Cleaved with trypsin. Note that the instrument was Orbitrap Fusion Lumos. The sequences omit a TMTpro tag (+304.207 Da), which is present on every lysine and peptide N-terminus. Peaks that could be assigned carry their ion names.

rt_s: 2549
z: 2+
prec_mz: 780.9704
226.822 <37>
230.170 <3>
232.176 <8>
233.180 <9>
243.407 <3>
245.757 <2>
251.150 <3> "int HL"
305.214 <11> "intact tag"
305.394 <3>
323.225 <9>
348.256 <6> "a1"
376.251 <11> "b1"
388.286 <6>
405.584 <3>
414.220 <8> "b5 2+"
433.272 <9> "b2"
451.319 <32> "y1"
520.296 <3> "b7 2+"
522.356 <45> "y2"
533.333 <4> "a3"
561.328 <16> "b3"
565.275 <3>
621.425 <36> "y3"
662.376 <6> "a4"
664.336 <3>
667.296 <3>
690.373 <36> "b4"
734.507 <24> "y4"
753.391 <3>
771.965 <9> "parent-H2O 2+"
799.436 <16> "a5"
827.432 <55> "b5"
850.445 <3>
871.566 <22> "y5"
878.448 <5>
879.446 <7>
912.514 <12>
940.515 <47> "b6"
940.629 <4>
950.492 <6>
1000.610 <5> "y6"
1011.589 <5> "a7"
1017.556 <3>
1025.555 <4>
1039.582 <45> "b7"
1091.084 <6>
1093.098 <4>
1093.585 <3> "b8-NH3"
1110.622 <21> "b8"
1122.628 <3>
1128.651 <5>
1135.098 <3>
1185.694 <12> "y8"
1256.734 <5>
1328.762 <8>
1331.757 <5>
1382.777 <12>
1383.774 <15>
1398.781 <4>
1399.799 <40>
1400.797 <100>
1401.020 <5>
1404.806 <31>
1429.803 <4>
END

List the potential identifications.
AGQEHLVAK
Confidence: 0.99

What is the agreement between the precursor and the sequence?
Calc. m/z 780.9713, error -1.2 ppm.

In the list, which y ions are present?
y1, y2, y3, y4, y5, y6 and y8.

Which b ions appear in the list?
b1, b2, b3, b4, b5, b6, b7 and b8.

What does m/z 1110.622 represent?
The peak at m/z 1110.622 is the ion b8, which here means the first 8 residues (AGQEHLVA), charge 1+.